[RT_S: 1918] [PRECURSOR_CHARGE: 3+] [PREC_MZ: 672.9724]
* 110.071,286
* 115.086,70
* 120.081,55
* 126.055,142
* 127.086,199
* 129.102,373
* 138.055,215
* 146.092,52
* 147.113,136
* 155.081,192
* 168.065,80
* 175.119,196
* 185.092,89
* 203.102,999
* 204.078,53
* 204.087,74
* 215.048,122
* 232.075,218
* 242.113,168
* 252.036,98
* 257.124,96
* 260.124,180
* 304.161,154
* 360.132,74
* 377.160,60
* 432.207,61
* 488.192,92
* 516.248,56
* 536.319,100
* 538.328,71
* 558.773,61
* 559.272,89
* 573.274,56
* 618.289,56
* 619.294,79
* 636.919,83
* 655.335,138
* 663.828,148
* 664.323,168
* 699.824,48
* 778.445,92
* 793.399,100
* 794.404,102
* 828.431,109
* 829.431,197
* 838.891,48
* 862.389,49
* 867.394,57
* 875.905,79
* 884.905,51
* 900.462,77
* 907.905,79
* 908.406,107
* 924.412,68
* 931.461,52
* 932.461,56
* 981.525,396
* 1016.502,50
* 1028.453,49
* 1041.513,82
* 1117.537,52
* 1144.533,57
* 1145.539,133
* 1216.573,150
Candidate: AC[Carbamidomethyl]QQWLHKQAM[Oxidation]QSGSGPS
Chance of being right: 75%
Lower-ranked matches: AC[Carbamidomethyl]QQW[Oxidation]LHKQAMQSGSGPS 15%
The doubt is over which residue is modified.
Ions assigned, taking the likeliest candidate: H immonium at 110.071, y2-H2O at 185.092, y2 at 203.102, a2 at 204.078, b2 at 232.075, y3-H2O at 242.113, y3 at 260.124, b3 at 360.132, b4 at 488.192, b11++ at 699.824, y16-NH3++ at 884.905, b16++ at 907.905, b16++ 13C at 908.406, b7 at 924.412

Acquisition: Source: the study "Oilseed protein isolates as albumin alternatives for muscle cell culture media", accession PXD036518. The study tests bulk oilseed protein isolates from rapeseed, cottonseed and soybean as cheap replacements for recombinant albumin in serum-free media for bovine muscle stem cells. The isolates were characterized by shotgun proteomics to relate their protein composition to their function in culture. Conditions of this sample: organism: Brassica napus; material: rapeseed protein isolate; extract: alkaline extraction, acid precipitation, soluble at pH 7.2, ultrafiltration 3 kDa. Digestion protease: trypsin. Note that the data were acquired on Orbitrap Exploris 480 with HCD fragmentation.